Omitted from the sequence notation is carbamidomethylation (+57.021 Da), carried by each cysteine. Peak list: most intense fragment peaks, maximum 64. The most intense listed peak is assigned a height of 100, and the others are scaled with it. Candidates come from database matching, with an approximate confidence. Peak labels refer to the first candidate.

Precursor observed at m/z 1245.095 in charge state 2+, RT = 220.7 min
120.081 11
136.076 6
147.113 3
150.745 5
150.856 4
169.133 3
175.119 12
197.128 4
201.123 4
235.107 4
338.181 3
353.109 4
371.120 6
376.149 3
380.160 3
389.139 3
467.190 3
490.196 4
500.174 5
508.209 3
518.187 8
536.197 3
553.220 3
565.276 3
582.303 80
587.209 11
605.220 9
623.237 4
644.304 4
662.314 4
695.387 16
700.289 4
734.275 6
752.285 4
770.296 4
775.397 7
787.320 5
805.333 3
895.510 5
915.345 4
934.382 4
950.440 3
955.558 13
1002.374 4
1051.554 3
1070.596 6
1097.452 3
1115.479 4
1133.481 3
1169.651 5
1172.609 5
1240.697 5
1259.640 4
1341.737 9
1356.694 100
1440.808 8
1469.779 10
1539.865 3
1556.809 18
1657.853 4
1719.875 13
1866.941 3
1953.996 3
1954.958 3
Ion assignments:
120.081	imm F
136.076	imm Y
175.119	y1
201.123	SL internal
235.107	SF internal
338.181	y2
371.120	b4-H2O
518.187	b5-H2O
536.197	b5
565.276	y4-NH3
582.303	y4
605.220	b6-H2O
695.387	y5
752.285	b7-H2O
770.296	b7
895.510	y7
915.345	b8-H2O
1002.374	b9-H2O
1133.481	b10
1172.609	y10
1259.640	y11
1356.694	y12
1469.779	y13
1556.809	y14
1719.875	y15
1866.941	y16
Best match: EDGSFSFYSLPSGGYTVIPFYR - confident, 99%
Molecular formula: C118H161N25O35 | Explained intensity: 66% | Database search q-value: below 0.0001 | Measured neutral mass: 2488.175 Da

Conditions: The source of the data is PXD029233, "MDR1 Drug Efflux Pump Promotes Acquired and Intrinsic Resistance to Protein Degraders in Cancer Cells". This one is from Homo sapiens. Experimental condition: strain: SUM159; material: cancer cells; resistance: MZ1-resistant; extract: total proteome. The protein sample was treated with trypsin for digestion. MS/MS fragmentation: HCD.